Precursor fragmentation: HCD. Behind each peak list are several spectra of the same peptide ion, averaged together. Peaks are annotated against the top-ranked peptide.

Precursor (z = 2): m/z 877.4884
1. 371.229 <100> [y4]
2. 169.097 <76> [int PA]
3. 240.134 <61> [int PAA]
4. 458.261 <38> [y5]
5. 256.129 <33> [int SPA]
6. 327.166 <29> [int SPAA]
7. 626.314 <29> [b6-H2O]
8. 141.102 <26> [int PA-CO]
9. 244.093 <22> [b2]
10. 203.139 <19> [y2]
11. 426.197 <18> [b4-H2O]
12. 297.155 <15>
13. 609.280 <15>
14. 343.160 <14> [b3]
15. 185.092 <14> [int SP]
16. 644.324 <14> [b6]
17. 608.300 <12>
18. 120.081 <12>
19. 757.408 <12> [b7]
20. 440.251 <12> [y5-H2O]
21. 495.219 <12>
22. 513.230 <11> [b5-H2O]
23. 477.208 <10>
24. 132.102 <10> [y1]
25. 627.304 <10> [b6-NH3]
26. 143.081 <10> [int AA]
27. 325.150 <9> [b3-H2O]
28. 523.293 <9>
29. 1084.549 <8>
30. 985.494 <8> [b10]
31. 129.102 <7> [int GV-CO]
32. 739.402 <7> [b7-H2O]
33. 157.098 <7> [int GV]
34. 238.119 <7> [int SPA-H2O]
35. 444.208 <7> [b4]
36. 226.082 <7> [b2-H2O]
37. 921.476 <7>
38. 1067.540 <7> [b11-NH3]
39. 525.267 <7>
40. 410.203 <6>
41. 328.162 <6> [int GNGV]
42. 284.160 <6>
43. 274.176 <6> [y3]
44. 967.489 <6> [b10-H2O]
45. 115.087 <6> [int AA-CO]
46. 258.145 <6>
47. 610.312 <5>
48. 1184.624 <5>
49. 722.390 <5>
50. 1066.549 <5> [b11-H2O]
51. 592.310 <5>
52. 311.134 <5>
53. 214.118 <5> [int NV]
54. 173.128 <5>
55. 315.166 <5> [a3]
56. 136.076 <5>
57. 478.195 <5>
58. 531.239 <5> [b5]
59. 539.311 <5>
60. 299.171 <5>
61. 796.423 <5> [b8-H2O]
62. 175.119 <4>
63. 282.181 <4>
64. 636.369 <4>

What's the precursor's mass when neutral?
1752.962 Da, which is the difference m/z − 1.00728 multiplied by 2.

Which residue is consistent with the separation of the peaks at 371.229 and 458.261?
The separation is 87.032, consistent with serine (S) at residue mass 87.032.

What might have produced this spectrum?
  ENVTSIIGNGVVLSPAAL (prob. 0.99)

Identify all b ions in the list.
b2, b3, b4, b5, b6, b7 and b10.

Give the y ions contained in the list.
y1, y2, y3, y4 and y5.

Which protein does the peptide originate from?
Adenylosuccinate synthetase (purA, P0A7D4), residues 63 to 80.